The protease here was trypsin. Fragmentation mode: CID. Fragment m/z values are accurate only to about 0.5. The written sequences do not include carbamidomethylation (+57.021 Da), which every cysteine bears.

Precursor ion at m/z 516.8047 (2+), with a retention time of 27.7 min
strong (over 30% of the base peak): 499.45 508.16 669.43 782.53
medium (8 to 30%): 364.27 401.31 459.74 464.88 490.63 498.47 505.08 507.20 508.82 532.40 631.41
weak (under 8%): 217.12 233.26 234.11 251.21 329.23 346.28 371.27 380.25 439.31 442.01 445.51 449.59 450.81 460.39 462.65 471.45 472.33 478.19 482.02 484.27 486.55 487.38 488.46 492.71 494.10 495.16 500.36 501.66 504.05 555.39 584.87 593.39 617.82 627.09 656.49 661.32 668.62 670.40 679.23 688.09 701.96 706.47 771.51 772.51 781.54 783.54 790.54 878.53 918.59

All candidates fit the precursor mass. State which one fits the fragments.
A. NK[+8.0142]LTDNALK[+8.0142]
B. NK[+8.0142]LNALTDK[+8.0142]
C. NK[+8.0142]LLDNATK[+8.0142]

NK[+8.0142]LNALTDK[+8.0142] (B). The counts of b and y ions that match are 10 for A, 12 for B and 9 for C.

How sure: 0.99
Fragment assignments:
- prec-H2O²⁺, 508.16
- y7, 782.53
- y6, 669.43
- y8²⁺, 459.74
- b5-NH3, 532.40
- b3, 364.27
- y6 13C, 670.40
- y7 13C, 783.54
- b2-NH3, 234.11
- b2, 251.21
- b8, 878.53
- b3-H2O, 346.28
- y3, 371.27
- y4, 484.27
- y5, 555.39
- b2-H2O, 233.26
- b4, 478.19
- y8, 918.59